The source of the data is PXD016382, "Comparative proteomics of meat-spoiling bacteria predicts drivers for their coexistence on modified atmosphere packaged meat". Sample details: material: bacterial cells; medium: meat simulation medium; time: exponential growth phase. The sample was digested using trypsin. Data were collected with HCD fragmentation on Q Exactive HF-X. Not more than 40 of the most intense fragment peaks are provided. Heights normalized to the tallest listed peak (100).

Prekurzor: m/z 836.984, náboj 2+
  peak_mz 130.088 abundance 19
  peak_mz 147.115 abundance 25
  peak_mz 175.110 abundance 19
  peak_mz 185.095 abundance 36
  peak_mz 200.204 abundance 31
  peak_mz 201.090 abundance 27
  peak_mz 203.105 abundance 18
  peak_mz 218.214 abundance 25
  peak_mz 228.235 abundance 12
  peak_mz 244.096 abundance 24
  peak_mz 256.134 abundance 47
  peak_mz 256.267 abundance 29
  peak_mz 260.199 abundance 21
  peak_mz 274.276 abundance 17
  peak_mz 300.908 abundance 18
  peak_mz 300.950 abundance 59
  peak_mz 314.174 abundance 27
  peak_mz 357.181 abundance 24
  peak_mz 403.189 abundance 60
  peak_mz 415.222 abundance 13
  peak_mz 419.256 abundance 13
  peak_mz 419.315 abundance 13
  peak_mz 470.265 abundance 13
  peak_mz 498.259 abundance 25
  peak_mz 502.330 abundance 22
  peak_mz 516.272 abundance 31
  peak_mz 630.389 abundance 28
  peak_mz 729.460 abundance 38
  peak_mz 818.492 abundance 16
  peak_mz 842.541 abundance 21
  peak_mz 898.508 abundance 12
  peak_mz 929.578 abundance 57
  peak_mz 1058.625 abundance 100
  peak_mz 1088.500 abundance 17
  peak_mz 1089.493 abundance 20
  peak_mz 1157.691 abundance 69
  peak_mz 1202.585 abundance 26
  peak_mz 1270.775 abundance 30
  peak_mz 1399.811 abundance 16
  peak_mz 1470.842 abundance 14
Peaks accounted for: y9 1058.625, y10 1157.691, b4 403.189, y8 929.578, b3-18 256.134, y6 729.460, b2-18 185.095, b5 516.272, y11 1270.775, y5 630.389, int AEL 314.174, int AE 201.090, y1 147.115, b5-18 498.259, int VQE 357.181, y4 502.330, y7 842.541, y2 260.199, a2 175.110, y1-17 130.088, b2 203.105, y12 1399.811, y13 1470.842, int LVQE 470.265, int TAEL 415.222
Suggested sequence: TTAELVESLVQEIIK (prob. 99%)
Theoretical neutral mass: 1671.9295 Da
Explained intensity: 71%
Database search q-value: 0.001
Protein match: Aldehyde-alcohol dehydrogenase (adhE, A0AAW9JXB7)
Residues: 794-808
Specificity: one end was not made by the enzyme